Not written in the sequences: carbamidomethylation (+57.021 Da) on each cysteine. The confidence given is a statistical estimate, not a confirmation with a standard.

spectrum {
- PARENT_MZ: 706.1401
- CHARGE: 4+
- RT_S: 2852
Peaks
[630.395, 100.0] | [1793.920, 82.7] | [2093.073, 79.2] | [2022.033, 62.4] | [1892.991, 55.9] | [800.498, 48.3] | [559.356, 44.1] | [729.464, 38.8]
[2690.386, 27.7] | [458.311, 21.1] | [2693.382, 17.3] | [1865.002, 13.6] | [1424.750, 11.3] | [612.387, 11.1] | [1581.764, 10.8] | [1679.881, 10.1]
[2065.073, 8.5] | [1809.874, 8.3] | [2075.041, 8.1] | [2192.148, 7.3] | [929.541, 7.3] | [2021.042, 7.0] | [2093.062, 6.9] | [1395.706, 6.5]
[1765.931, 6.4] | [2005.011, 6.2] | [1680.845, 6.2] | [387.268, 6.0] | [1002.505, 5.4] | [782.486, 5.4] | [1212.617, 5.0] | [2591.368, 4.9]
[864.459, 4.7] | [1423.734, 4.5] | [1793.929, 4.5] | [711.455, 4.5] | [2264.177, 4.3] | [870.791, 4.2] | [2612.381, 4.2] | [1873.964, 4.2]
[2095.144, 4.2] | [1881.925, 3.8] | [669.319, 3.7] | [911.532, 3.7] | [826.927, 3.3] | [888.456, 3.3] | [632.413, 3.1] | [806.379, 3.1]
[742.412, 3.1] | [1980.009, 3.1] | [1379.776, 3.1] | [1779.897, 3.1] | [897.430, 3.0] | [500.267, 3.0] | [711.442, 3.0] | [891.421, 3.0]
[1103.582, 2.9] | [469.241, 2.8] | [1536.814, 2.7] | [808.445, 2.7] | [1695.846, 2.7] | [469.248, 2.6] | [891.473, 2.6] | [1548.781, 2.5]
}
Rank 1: IVGETGGKDFVIAHPSANVEAVATALVR
Confidence in the match: very high, 99%
Also possible: nothing close
PTMs: none
Molecular formula: C125H205N35O39
Calculated monoisotopic mass: 2820.5134 Da
Error: +6.3 ppm
Explained intensity: 74%
Bond coverage: 14 of 27
From protein: L-glutamate gamma-semialdehyde dehydrogenase (pruA, A0A3M7TFQ5)
Order not shown by the fragments: I1-E4, G6-K8, D9-V11, I12-H14, P15-A17, L26-R28
Annotation: y6 = 630.395, b18 = 1793.920, b20 = 2022.033, b19 = 1892.991, y8 = 800.498, y5 = 559.356, y7 = 729.464, y27-H2O = 2690.386, y4 = 458.311, a19 = 1865.002, b14 = 1424.750, y6-H2O = 612.387, b17 = 1679.881, a21 = 2065.073, b21-H2O = 2075.041, b22 = 2192.148, y9 = 929.541, b21 = 2093.062, a18 = 1765.931, b20-NH3 = 2005.011, y3 = 387.268, b20-H2O²⁺ = 1002.505, y8-H2O = 782.486, y26-H2O = 2591.368, y7-H2O = 711.455, y9-H2O = 911.532, b18-H2O²⁺ = 888.456, b8 = 742.412, y14-H2O = 1379.776, b5 = 500.267, b11 = 1103.582, internal PSANV = 469.241, y24³⁺ = 808.445

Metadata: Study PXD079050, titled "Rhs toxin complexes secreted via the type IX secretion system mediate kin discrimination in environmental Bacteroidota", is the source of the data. The analysed material came from Chryseobacterium nematophagum. Sample conditions: material: culture supernatant (secreted proteins); genotype: wild type; time: overnight culture; extract: TCA precipitation. Proteolytic enzyme: trypsin. Instrument for these spectra: timsTOF HT.